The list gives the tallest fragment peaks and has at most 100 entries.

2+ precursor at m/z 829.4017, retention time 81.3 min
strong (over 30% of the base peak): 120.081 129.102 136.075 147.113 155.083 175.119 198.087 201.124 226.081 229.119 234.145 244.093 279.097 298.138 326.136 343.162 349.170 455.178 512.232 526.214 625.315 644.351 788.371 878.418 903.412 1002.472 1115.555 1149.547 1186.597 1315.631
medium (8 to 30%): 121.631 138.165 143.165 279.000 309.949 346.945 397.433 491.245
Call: QDVEALVDYIYDSK
ID confidence: almost certain, 99%
Matched intensity: 74%
Fragment annotation: 147.11 = y(1), 234.15 = y(2), 349.17 = y(3), 512.23 = y(4), 625.32 = y(5), 788.37 = y(6), 903.41 = y(7), 1002.47 = y(8), 1115.56 = y(9), 1186.60 = y(10), 1315.63 = y(11), 244.09 = b(2), 343.16 = b(3), 129.10 = y(1)-H2O, 226.08 = b(2)-H2O, 326.14 = b(3)-NH3, 455.18 = b(4)-NH3, 526.21 = b(5)-NH3, 201.12 = VE-CO internal, 229.12 = VE internal, 279.10 = DY internal, 491.25 = LVDY internal, 136.08 = immonium Y

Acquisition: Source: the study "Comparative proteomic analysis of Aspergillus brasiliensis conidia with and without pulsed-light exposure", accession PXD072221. The sample was prepared from Aspergillus brasiliensis CBS 101740. The sample: strain: CBS 101740; material: conidia; treatment: untreated control; dose: 0 J/cm2. The digestion used trypsin. Acquisition instrument: Q Exactive HF.